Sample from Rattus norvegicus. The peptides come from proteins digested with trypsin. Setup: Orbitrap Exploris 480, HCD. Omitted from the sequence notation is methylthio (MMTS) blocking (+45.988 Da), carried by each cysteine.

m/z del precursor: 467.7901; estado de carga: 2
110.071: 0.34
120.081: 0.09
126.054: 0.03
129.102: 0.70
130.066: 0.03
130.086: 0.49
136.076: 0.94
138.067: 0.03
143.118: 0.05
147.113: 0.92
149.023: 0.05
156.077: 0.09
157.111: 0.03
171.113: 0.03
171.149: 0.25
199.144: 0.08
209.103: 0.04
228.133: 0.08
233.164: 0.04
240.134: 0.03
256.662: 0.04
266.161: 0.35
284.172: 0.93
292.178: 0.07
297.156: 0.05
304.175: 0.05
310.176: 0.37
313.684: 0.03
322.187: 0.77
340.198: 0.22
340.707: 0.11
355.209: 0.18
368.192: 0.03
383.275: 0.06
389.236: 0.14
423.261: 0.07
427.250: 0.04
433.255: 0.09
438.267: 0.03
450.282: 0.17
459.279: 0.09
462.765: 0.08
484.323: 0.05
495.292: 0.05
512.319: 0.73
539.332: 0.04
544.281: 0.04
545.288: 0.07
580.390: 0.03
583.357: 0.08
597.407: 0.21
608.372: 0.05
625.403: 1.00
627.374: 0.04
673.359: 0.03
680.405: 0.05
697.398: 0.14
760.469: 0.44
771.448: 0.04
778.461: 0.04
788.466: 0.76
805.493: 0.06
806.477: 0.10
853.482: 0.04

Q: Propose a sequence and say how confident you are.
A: RIIELYK 99%

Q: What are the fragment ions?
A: y1 (147.113), y2 (310.176), y3 (423.261), b3 (383.275), b4 (512.319), b4^2 (256.662), b5 (625.403), b6 (788.466), y1-H2O (129.102), y1-NH3 (130.086), b4-NH3 (495.292), b5-NH3 (608.372), a4 (484.323), a5 (597.407), a6 (760.469), precursor-NH3^2 (459.279), Imm-Y (136.076)

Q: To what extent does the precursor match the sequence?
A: That is an error of +1.0 ppm, since the calculated m/z is 467.7897.

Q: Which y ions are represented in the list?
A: y1, y2 and y3.

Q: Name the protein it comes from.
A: Transaldolase (Taldo1, Q9EQS0), residues 124 to 130.